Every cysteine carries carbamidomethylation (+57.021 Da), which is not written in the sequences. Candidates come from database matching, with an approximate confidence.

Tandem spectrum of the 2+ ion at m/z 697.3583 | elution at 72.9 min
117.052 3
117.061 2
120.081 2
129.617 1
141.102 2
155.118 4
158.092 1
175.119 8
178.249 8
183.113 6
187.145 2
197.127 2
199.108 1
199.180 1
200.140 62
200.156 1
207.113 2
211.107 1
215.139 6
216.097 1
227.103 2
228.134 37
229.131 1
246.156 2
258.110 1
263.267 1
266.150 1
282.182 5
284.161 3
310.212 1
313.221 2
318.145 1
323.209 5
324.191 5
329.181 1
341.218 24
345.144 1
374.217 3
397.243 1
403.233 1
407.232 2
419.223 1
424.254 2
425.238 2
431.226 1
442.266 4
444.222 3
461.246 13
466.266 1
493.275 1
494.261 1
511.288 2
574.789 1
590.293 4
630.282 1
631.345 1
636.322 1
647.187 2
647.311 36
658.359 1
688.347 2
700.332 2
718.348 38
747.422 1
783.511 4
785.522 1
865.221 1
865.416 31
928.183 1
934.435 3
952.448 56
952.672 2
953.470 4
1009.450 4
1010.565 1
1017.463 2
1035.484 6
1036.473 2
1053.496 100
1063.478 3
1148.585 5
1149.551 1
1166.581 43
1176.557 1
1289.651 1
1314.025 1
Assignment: NLLTSFAGESQAR, probability 0.99
PTMs: none | Formula: C59H96N18O21 | Error: +1.7 ppm | Observed mass: 1392.702 Da
Peaks accounted for: immonium F 120.081; y1-NH3 158.092; y1 175.119; LT-CO internal 187.145; LT-H2O internal 197.127; a2 200.140; b2-NH3 211.107; LT internal 215.139; SQ internal 216.097; b2 228.134; y2-NH3 229.131; y2 246.156; AGE internal 258.110; a3 313.221; b3-H2O 323.209; b3-NH3 324.191; b3 341.218; y3 374.217; b4-H2O 424.254; b4-NH3 425.238; b4 442.266; y4-NH3 444.222; y4 461.246; b5-H2O 511.288; y11-H2O++ 574.789; y5 590.293; y6-NH3 630.282; y6 647.311; b6-H2O 658.359; p-H2O++ 688.347; y7-H2O 700.332; y7 718.348; y8 865.416; y9-H2O 934.435; y9 952.448; y10-H2O 1035.484; y10-NH3 1036.473; y10 1053.496; y11-NH3 1149.551; y11 1166.581

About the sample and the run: Sample species: Moorella thermoacetica ATCC 39073. Proteomics of the Moorella thermoacetica-CdS photosynthetic biohybrid system, aiming to clarify electron transport, CO2 fixation and energy production. Conditions of this sample: strain: ATCC 39073. Digested with trypsin. The instrument was Orbitrap Fusion Lumos, and the fragmentation method was HCD.